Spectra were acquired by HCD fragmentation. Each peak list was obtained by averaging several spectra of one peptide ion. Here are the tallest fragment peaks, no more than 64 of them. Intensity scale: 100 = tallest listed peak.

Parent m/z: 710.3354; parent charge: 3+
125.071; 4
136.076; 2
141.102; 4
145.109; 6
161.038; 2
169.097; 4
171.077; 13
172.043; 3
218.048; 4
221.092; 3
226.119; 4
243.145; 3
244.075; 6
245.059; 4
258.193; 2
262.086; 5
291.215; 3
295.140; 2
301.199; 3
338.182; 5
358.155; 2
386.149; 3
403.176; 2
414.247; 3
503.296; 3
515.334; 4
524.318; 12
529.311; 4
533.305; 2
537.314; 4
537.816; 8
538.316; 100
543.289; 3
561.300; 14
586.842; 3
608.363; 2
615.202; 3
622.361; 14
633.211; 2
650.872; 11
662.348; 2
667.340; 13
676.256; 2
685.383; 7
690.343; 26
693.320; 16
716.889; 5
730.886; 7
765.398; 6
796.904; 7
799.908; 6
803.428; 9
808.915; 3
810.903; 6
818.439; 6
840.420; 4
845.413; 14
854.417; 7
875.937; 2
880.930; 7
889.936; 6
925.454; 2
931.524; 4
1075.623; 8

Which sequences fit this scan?
(+144.10)-LSSEEIK(+144.10)PAGC(+57.02)C(+57.02)SAAC(+57.02)T (confidence 99%)

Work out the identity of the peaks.
* 141.10 = internal PA-CO
* 145.11 = cleaved tag
* 169.10 = internal PA
* 226.12 = internal PAG
* 258.19 = b1
* 262.09 = y2-H2O
* 386.15 = internal PAGC(+57.02)
* 414.25 = b3-H2O
* 515.33 = internal EIK(+144.10)
* 529.31 = b7-H2O^2
* 533.31 = a4
* 538.32 = b7^2
* 543.29 = b4-H2O
* 561.30 = b4
* 586.84 = b8^2
* 622.36 = b9^2
* 633.21 = internal PAGC(+57.02)C(+57.02)S
* 650.87 = b10^2
* 662.35 = a5
* 690.34 = b5
* 730.89 = b11^2
* 803.43 = b6
* 810.90 = b12^2
* 845.41 = b13-H2O^2
* 854.42 = b13^2
* 880.93 = b14-H2O^2
* 889.94 = b14^2
* 925.45 = b15^2
* 1075.62 = b7

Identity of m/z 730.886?
That's b11^2 at m/z 730.886, in other words the first 11 residues (LSSEEIKPAGC), charge 2+.